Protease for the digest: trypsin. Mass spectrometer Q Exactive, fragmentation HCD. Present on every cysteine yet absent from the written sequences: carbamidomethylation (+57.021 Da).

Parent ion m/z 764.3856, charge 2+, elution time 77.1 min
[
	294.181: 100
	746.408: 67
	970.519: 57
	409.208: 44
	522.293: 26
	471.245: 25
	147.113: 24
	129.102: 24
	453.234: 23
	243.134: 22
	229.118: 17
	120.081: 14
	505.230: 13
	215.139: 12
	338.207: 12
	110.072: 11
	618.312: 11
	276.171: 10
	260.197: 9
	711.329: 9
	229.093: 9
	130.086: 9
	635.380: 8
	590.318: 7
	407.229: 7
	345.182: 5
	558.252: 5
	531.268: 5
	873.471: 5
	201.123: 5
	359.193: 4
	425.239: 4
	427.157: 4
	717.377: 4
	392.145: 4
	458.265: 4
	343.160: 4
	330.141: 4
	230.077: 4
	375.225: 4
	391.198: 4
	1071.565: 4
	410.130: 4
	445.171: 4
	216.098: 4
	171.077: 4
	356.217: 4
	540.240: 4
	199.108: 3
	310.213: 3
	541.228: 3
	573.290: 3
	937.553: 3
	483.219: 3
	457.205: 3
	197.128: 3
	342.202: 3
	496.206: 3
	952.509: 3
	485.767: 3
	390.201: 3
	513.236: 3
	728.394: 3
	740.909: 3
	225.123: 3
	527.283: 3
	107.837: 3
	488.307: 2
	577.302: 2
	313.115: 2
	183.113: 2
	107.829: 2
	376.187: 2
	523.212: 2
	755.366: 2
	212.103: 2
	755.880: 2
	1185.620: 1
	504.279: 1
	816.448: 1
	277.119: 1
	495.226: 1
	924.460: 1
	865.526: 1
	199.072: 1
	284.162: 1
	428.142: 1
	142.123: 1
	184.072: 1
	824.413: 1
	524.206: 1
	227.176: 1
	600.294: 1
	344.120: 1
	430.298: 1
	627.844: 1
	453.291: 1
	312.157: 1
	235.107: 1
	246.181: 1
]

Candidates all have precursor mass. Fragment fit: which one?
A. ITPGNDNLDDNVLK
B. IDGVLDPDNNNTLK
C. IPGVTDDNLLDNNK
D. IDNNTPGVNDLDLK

D, i.e. IDNNTPGVNDLDLK.

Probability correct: 0.99
Peak assignments: y1 +K = 147.11; y2 +L = 260.20; y3 +D = 375.23; y4 +L = 488.31; y6 +ND = 717.38; y7 +V = 816.45; y8 +G = 873.47; y9 +P = 970.52; y9²⁺ = 485.77; y10 +T = 1071.57; y11 +N = 1185.62; b2 +ID = 229.12; b3 +N = 343.16; b4 +N = 457.21; b5 +T = 558.25; y1-H2O = 129.10; y1-NH3 = 130.09; y9-H2O = 952.51; y10-H2O²⁺ = 527.28; b5-H2O = 540.24; b5-NH3 = 541.23; a2 = 201.12; parent-NH3²⁺ = 755.88; internal NNT = 330.14; internal LDL = 342.20; internal DNN = 344.12; internal DNNT = 445.17; internal PGVND = 483.22